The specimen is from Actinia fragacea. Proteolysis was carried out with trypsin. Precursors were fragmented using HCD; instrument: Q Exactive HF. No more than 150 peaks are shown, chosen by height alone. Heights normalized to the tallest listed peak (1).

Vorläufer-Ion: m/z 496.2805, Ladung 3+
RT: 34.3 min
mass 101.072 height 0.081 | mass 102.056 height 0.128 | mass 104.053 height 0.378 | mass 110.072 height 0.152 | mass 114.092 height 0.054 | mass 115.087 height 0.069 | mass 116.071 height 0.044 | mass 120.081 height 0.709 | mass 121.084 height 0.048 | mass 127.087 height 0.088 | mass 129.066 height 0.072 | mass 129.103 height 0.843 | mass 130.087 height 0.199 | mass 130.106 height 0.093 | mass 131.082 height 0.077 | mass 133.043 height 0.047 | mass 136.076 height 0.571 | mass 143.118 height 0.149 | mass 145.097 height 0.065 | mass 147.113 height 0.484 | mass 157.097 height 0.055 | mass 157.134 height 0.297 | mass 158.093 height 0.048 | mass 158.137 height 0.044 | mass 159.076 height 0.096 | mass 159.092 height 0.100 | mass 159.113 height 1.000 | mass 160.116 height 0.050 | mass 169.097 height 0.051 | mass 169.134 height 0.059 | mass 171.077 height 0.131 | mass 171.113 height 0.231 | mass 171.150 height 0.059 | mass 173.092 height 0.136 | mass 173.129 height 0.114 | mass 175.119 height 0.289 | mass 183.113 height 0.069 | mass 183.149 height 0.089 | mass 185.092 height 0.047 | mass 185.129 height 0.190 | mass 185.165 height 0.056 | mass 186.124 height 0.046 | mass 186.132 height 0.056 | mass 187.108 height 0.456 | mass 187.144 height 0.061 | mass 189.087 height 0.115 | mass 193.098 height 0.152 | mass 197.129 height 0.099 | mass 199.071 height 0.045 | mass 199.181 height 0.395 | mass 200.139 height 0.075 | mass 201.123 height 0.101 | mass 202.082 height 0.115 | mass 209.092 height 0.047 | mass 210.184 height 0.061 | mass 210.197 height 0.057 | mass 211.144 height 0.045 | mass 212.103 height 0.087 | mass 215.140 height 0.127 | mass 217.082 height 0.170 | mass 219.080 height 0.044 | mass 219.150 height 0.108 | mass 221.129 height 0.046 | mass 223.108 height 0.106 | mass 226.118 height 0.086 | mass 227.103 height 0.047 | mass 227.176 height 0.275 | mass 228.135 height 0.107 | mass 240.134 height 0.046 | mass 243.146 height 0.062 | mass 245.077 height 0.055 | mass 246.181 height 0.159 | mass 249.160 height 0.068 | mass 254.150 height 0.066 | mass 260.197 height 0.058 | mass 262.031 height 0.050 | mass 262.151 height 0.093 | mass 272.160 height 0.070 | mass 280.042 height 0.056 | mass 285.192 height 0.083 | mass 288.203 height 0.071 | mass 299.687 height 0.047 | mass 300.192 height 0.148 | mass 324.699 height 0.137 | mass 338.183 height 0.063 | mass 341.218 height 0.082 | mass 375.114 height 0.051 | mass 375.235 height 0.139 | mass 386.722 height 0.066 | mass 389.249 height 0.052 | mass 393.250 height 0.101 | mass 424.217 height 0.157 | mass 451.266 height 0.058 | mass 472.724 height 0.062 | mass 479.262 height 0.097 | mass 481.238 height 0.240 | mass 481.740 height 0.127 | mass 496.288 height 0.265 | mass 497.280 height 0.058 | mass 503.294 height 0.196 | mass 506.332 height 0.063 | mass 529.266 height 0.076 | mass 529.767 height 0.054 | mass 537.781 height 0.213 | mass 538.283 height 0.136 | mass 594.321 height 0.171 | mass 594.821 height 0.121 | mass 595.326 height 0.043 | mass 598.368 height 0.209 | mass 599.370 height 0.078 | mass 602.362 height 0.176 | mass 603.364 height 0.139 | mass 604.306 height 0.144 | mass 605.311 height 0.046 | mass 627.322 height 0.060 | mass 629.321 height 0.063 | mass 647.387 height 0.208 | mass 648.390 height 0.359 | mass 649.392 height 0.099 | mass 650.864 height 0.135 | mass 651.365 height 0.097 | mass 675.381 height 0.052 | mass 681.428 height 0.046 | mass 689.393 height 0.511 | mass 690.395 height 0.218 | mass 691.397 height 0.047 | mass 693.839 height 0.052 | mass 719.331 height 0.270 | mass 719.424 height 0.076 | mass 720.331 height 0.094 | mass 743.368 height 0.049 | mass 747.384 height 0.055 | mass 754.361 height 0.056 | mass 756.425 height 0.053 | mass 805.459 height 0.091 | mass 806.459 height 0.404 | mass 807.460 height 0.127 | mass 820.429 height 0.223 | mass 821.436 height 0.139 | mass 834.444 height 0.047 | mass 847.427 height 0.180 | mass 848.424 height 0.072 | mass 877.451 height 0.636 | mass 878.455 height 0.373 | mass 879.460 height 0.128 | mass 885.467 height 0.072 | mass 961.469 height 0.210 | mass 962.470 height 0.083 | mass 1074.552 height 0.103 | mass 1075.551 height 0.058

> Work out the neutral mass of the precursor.
1485.820 Da, found by subtracting 1.00728 from the m/z and multiplying the difference by 3.

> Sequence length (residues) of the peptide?
13 residues long.

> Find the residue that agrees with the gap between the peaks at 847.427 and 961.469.
A residue mass of 114.043, that of asparagine (N), matches the observed gap of 114.042.

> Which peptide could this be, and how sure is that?
- SVLLLNKDNDISR (confidence 99%)

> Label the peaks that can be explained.
159.113  a2
187.108  b2
175.119  y1
719.331  y6
481.238  y8^2+
537.781  y9^2+
961.469  y8
847.427  y7
594.321  y10^2+
424.217  y7^2+
300.192  b3
604.306  y5
375.235  y3
538.283  y9^2+ isotope
650.864  y11^2+
481.740  y8^2+ isotope
594.821  y10^2+ isotope
1074.552  y9
651.365  y11^2+ isotope
720.331  y6 isotope
262.151  y2
962.470  y8 isotope
341.218  internal-LLN
529.266  y9-17^2+
848.424  y7 isotope
472.724  y8-17^2+
1075.551  y9 isotope
529.767  y9-17^2+ isotope
169.097  b2-18
160.116  a2 isotope
158.093  y1-17
605.311  y5 isotope
595.326  y10^2+ 2nd isotope

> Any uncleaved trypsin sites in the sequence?
The peptide has 1, after K7.

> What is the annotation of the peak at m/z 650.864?
m/z 650.864 is identified as y11^2+, representing the last 11 residues (LLLNKDNDISR), charge 2+.